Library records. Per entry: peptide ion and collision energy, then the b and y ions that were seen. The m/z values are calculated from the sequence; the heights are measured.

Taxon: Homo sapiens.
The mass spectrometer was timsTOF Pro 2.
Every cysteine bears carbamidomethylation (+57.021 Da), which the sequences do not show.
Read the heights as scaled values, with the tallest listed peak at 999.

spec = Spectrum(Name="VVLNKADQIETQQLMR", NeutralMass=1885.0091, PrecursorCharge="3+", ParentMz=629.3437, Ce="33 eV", mass=[1332.658, 1261.620, 1146.594, 1018.535, 981.573, 905.451, 893.978, 868.489, 844.443, 787.901, 776.408, 740.430, 734.394, 730.880, 675.361, 670.364, 547.302, 434.748, 419.243, 306.159], relInt=[93, 327, 448, 196, 103, 504, 756, 224, 215, 570, 607, 551, 383, 383, 373, 355, 233, 728, 999, 290], ion=["y(11)", "y(10)", "y(9)", "y(8)", "b(9)", "y(7)", "y(15) 2+", "b(8)", "y(14) 2+", "y(13) 2+", "y(6)", "b(7)", "b(13) 2+", "y(12) 2+", "y(5)", "b(12) 2+", "y(4)", "b(8) 2+", "y(3)", "y(2)"])

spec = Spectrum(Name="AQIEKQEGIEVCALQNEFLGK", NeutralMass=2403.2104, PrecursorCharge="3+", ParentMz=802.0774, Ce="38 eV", mass=[1278.651, 1225.642, 1179.583, 1129.560, 1126.574, 997.531, 906.451, 835.431, 707.372, 693.340, 593.329, 563.791, 349.695, 317.218, 200.103], relInt=[507, 349, 174, 333, 824, 190, 349, 999, 190, 919, 174, 507, 380, 682, 634], ion=["y(11)", "b(11)", "y(10)", "b(20) 2+", "b(10)", "b(9)", "b(16) 2+", "y(7)", "y(6)", "b(12) 2+", "y(5)", "b(10) 2+", "b(6) 2+", "y(3)", "b(2)"])

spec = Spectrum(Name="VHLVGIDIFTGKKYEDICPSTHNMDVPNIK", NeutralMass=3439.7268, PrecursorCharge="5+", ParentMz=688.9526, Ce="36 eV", mass=[1352.663, 847.504, 816.428, 734.420, 685.388, 676.835, 619.393, 584.793, 570.361, 506.309, 471.293, 449.287, 367.713, 350.219, 260.197], relInt=[238, 114, 420, 375, 114, 601, 114, 511, 806, 409, 999, 272, 363, 329, 897], ion=["y(12)", "b(8)", "y(7)", "b(7)", "y(6)", "y(12) 2+", "b(6)", "y(10) 2+", "y(5)", "b(5)", "y(4)", "b(4)", "b(7) 2+", "b(3)", "y(2)"])

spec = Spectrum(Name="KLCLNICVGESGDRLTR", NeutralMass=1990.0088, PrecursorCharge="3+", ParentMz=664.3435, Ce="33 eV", mass=[1446.672, 1362.679, 1331.645, 1249.595, 1187.591, 1089.565, 1058.549, 1001.527, 990.496, 933.475, 931.964, 908.956, 902.459, 875.422, 858.432, 804.432, 795.407, 742.428, 738.865, 717.400, 681.843, 666.326, 660.379, 629.344, 625.301, 594.299, 545.352, 545.286, 515.301, 495.752, 467.241, 451.733, 402.720, 402.217, 389.251, 371.718, 359.204, 315.176, 276.167, 273.180, 242.186], relInt=[17, 77, 65, 39, 111, 34, 78, 63, 94, 123, 723, 92, 84, 999, 131, 61, 382, 145, 599, 114, 165, 17, 94, 82, 382, 56, 250, 141, 78, 244, 78, 77, 290, 123, 63, 94, 121, 99, 152, 189, 157], ion=["b(13)", "y(12)", "b(12)", "y(11)", "b(10)", "y(10)", "b(9)", "b(8)", "y(9)", "y(8)", "y(16) 2+", "b(16) 2+", "b(7)", "y(15) 2+", "b(15) 2+", "y(7)", "y(14) 2+", "b(6)", "y(13) 2+", "y(6)", "y(12) 2+", "b(12) 2+", "y(5)", "b(5)", "y(11) 2+", "b(10) 2+", "y(4)", "y(10) 2+", "b(4)", "y(9) 2+", "y(8) 2+", "b(7) 2+", "y(7) 2+", "b(3)", "y(3)", "b(6) 2+", "y(6) 2+", "b(5) 2+", "y(2)", "y(4) 2+", "b(2)"])

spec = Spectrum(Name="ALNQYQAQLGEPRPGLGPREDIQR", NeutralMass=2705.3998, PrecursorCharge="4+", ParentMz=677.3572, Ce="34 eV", mass=[1140.612, 1083.591, 1030.532, 970.506, 959.516, 745.913, 590.293, 485.757, 416.262], relInt=[682, 366, 549, 383, 849, 400, 350, 749, 999], ion=["y(10)", "y(9)", "b(9)", "y(8)", "y(17) 2+", "y(13) 2+", "b(5)", "y(8) 2+", "y(3)"])

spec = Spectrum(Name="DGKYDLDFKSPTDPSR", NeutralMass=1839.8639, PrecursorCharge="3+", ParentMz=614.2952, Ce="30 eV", mass=[954.420, 887.458, 807.352, 759.363, 692.325, 689.336, 684.328, 672.331, 631.822, 585.277, 579.241, 575.280, 575.278, 517.767, 464.214, 444.233, 380.185, 359.204, 336.669, 301.151], relInt=[149, 89, 291, 671, 253, 522, 82, 492, 186, 89, 268, 775, 186, 574, 268, 589, 611, 999, 485, 82], ion=["b(8)", "y(8)", "b(7)", "y(7)", "b(6)", "y(12) 2+", "b(12) 2+", "y(6)", "y(11) 2+", "b(10) 2+", "b(5)", "y(10) 2+", "y(5)", "y(9) 2+", "b(4)", "y(8) 2+", "y(7) 2+", "y(3)", "y(6) 2+", "b(3)"])

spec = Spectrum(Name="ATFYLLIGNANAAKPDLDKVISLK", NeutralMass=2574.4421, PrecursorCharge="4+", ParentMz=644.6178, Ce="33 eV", mass=[1128.652, 1127.667, 990.578, 877.494, 848.983, 756.443, 687.476, 663.903, 628.385, 596.308, 564.337, 559.381, 347.229], relInt=[112, 112, 724, 133, 560, 999, 560, 102, 387, 367, 214, 235, 245], ion=["y(21) 2+", "y(10)", "y(19) 2+", "y(17) 2+", "y(16) 2+", "y(14) 2+", "y(6)", "y(12) 2+", "y(11) 2+", "b(5)", "y(10) 2+", "y(5)", "y(3)"])

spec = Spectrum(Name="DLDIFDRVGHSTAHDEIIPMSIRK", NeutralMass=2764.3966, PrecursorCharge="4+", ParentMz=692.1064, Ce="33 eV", mass=[1427.691, 1086.634, 1031.516, 961.456, 904.914, 844.507, 840.392, 731.423, 714.349, 705.382, 634.370, 628.307, 604.298, 584.791, 422.757, 416.298, 366.215, 344.145, 229.118], relInt=[45, 185, 75, 328, 350, 147, 170, 999, 94, 147, 204, 158, 309, 328, 94, 260, 362, 166, 41], ion=["b(13)", "y(9)", "b(9)", "b(17) 2+", "b(16) 2+", "y(7)", "b(15) 2+", "y(6)", "b(13) 2+", "y(12) 2+", "y(5)", "b(11) 2+", "b(5)", "b(10) 2+", "y(7) 2+", "y(3)", "y(6) 2+", "b(3)", "b(2)"])

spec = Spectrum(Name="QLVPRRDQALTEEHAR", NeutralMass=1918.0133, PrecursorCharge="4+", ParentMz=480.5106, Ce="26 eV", mass=[1054.528, 865.500, 855.432, 839.443, 768.910, 742.348, 704.389, 641.300, 639.867, 589.344, 532.802, 512.258, 497.283, 463.738, 433.254, 383.215, 371.678, 341.218, 246.156], relInt=[550, 348, 192, 568, 211, 431, 477, 302, 559, 724, 128, 605, 999, 257, 614, 477, 302, 92, 522], ion=["y(9)", "b(7)", "y(7)", "y(14) 2+", "b(13) 2+", "y(6)", "b(12) 2+", "y(5)", "b(11) 2+", "b(10) 2+", "b(9) 2+", "y(4)", "b(8) 2+", "y(8) 2+", "b(7) 2+", "y(3)", "y(6) 2+", "b(3)", "y(2)"])

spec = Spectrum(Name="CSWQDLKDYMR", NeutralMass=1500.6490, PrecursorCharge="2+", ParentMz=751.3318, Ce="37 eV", mass=[1254.594, 1196.504, 1068.514, 1033.441, 940.456, 825.429, 712.345, 677.235, 584.250, 562.208, 469.223, 434.149, 248.070], relInt=[137, 329, 493, 370, 301, 164, 807, 178, 999, 356, 424, 671, 575], ion=["y(9)", "b(9)", "y(8)", "b(8)", "y(7)", "y(6)", "y(5)", "b(5)", "y(4)", "b(4)", "y(3)", "b(3)", "b(2)"])